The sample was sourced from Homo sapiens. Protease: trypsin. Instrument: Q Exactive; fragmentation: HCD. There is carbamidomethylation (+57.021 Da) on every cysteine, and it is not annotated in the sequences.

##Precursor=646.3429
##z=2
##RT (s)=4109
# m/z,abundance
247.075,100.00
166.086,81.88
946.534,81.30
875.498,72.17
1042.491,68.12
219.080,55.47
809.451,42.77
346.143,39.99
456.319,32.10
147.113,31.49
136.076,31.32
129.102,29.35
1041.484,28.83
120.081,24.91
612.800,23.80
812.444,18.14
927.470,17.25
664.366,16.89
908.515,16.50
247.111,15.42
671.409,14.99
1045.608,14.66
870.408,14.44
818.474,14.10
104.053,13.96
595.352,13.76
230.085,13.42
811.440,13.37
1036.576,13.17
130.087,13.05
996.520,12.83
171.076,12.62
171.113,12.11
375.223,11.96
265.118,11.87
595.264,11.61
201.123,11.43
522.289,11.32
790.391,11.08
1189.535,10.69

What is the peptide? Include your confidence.
- DMVAGFNTPLVK - 99%

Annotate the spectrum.
104.053 M immonium | 120.081 F immonium | 129.102 y(1)-H2O | 130.087 y(1)-NH3 | 147.113 y(1) | 171.113 internal VA | 219.080 a(2) | 247.075 b(2) | 346.143 b(3) | 456.319 y(4) | 671.409 y(6) | 818.474 y(7) | 875.498 y(8) | 946.534 y(9) | 1045.608 y(10)

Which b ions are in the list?
b2 and b3.

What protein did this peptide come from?
BPI fold-containing family B member 1 (BPIFB1, Q8TDL5), residues 115 to 126.